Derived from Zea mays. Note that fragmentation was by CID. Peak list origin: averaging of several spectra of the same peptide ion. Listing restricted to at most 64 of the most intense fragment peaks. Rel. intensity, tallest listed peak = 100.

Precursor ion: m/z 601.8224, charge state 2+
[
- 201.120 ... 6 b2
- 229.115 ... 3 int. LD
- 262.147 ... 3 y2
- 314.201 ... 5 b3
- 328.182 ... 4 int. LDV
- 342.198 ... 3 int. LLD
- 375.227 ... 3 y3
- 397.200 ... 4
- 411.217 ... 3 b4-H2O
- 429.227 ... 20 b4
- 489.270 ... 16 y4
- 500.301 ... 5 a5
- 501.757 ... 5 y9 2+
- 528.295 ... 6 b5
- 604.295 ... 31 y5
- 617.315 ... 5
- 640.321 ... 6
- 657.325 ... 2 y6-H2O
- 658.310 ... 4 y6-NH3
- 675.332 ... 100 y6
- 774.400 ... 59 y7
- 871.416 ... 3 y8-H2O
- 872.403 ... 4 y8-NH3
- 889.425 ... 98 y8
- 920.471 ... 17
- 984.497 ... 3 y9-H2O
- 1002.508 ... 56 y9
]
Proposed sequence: SLLDVADNLSR
How sure: 99%
Monoisotopic mass: 1201.6303 Da
Explained intensity: 93%
Backbone bonds with an ion: 8 of 10